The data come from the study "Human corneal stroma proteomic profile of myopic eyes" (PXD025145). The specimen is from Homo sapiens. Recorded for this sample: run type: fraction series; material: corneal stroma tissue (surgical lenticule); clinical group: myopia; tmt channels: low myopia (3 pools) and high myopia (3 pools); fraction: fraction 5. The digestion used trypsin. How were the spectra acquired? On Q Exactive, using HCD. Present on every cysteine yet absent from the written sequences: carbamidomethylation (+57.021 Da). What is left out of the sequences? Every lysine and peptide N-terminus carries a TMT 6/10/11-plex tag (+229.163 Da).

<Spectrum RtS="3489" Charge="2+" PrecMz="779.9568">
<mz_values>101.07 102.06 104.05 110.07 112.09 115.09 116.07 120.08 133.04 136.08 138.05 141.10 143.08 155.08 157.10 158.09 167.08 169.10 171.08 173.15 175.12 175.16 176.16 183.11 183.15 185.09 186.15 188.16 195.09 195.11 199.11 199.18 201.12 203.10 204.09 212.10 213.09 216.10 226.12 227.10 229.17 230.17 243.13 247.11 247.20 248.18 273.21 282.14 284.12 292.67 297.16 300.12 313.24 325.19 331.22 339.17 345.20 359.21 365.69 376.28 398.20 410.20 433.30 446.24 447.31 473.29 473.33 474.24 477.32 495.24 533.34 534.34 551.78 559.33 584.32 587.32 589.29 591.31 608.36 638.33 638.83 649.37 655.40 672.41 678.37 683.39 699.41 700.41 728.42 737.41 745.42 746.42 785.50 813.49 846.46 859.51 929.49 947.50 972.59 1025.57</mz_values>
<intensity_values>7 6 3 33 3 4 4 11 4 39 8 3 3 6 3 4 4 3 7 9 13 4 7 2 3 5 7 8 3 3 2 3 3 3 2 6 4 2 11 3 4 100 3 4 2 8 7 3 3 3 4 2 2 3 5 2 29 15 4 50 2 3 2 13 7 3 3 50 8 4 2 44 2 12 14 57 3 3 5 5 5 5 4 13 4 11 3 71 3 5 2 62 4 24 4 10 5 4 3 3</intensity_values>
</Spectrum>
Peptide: DELLIPDSAK
ID confidence: confident
Modifications: only the fixed ones
Elemental formula: C64[13C]8H121N13[15N]2O22
Backbone bonds with an ion: 9 of 9
Residues the ladder does not order: none
Fragment annotation:
102.06 → immonium E
185.09 → PD-CO internal
213.09 → PD internal
230.17 → tag ion
243.13 → EL internal
300.12 → PDS internal
345.20 → b1
376.28 → y1
446.24 → a2
447.31 → y2
474.24 → b2
534.34 → y3
559.33 → a3
587.32 → b3
649.37 → y4
672.41 → a4
700.41 → b4
728.42 → y5-H2O
746.42 → y5
785.50 → a5
813.49 → b5
859.51 → y6
972.59 → y7
1025.57 → b7